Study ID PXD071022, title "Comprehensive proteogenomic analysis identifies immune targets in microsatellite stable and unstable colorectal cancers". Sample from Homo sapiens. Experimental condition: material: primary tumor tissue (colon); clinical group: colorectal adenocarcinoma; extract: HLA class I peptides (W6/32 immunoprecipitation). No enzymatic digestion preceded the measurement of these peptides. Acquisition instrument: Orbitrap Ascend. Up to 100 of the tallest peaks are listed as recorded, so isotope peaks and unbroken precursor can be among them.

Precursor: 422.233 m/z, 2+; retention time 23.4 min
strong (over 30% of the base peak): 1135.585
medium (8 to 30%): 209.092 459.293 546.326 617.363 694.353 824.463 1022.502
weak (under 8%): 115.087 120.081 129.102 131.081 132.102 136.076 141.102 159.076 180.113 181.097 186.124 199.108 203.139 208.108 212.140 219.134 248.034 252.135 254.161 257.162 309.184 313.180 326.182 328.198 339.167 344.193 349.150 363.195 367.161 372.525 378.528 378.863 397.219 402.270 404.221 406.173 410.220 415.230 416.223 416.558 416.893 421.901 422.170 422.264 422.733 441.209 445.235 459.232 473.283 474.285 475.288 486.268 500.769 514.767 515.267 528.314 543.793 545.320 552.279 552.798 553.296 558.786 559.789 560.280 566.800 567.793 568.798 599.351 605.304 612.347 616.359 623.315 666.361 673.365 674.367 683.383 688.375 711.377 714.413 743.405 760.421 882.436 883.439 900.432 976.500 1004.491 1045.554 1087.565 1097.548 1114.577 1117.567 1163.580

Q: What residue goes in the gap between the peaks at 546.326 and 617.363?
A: The residue matching the gap of 71.037 is alanine (A), residue mass 71.037.

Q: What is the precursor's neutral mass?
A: 842.451 Da = 2 × (m/z − 1.00728).

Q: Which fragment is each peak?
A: 617.363 [y7+], 209.092 [b2-H2O+], 546.326 [y6+], 694.353 [b8-H2O+], 459.293 [y5+], 623.315 [b7-H2O+], 132.102 [y1+], 714.413 [y8+], 344.193 [internal-ASGK], 552.279 [b6-H2O+], 599.351 [y7-H2O+], 328.198 [internal-GKAA], 203.139 [y2+], 309.184 [y7++], 367.161 [b4-H2O+], 528.314 [y6-H2O+], 199.108 [a2+], 402.270 [y4+], 257.162 [internal-GKA]

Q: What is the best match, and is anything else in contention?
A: EPASGKAAL (high)

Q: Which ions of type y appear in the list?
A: y1, y2, y4, y5, y6, y7 and y8.

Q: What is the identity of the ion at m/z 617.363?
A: What appears at m/z 617.363 is y7+, namely the last 7 residues (ASGKAAL), charge 1+.

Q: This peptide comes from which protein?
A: Eukaryotic translation initiation factor 4E transporter (EIF4ENIF1, Q9NRA8), residues 715 to 723.